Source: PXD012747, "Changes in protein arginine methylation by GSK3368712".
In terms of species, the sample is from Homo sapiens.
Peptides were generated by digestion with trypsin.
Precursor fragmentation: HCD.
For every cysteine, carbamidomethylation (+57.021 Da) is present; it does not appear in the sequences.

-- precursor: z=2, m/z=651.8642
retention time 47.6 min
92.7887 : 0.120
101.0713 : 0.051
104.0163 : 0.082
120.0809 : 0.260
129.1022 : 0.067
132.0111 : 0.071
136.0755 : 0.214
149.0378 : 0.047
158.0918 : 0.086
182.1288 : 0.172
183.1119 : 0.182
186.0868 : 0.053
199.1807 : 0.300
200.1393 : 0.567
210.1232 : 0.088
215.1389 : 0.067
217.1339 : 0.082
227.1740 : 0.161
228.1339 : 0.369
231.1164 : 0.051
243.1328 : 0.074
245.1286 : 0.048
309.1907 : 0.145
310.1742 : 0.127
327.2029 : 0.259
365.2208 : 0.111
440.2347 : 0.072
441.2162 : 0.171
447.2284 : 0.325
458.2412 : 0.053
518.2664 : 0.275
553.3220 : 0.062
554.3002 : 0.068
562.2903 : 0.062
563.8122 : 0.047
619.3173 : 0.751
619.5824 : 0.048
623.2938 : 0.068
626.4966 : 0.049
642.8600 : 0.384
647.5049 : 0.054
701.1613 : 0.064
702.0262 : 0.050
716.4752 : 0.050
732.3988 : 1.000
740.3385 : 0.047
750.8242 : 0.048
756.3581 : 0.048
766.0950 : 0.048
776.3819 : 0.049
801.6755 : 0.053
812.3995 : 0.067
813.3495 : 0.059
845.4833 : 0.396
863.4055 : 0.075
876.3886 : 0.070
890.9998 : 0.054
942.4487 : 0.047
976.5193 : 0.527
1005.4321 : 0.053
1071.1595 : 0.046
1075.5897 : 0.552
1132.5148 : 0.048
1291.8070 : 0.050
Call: QVVMLLTAGSGGR[+14.0157] (0.99)
Modified residues: methylation on R13; Precursor mass error: +1.0 ppm; Bond coverage: 7 of 12; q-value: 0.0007; Taxon: Homo sapiens; Residues whose order the peaks leave open: Q1-V2, G9-R13
Identified fragments:
92.7887 : 0.120 ?
101.0713 : 0.051 a1
104.0163 : 0.082 ?
120.0809 : 0.260 ?
129.1022 : 0.067 ?
132.0111 : 0.071 ?
136.0755 : 0.214 ?
149.0378 : 0.047 ?
158.0918 : 0.086 ?
182.1288 : 0.172 ?
183.1119 : 0.182 ?
186.0868 : 0.053 ?
199.1807 : 0.300 LL-CO internal
200.1393 : 0.567 a2
210.1232 : 0.088 b2-H2O
215.1389 : 0.067 LT internal
217.1339 : 0.082 ?
227.1740 : 0.161 LL internal
228.1339 : 0.369 b2
231.1164 : 0.051 VM internal
243.1328 : 0.074 ?
245.1286 : 0.048 ?
309.1907 : 0.145 b3-H2O
310.1742 : 0.127 b3-NH3
327.2029 : 0.259 b3
365.2208 : 0.111 ?
440.2347 : 0.072 b4-H2O
441.2162 : 0.171 b4-NH3
447.2284 : 0.325 y5
458.2412 : 0.053 b4
518.2664 : 0.275 y6
553.3220 : 0.062 b5-H2O
554.3002 : 0.068 b5-NH3
562.2903 : 0.062 ?
563.8122 : 0.047 ?
619.3173 : 0.751 y7
619.5824 : 0.048 ?
623.2938 : 0.068 ?
626.4966 : 0.049 ?
642.8600 : 0.384 parent-H2O^2
647.5049 : 0.054 ?
701.1613 : 0.064 ?
702.0262 : 0.050 ?
716.4752 : 0.050 ?
732.3988 : 1.000 y8
740.3385 : 0.047 ?
750.8242 : 0.048 ?
756.3581 : 0.048 ?
766.0950 : 0.048 ?
776.3819 : 0.049 ?
801.6755 : 0.053 ?
812.3995 : 0.067 ?
813.3495 : 0.059 ?
845.4833 : 0.396 y9
863.4055 : 0.075 ?
876.3886 : 0.070 ?
890.9998 : 0.054 ?
942.4487 : 0.047 ?
976.5193 : 0.527 y10
1005.4321 : 0.053 ?
1071.1595 : 0.046 ?
1075.5897 : 0.552 y11
1132.5148 : 0.048 ?
1291.8070 : 0.050 ?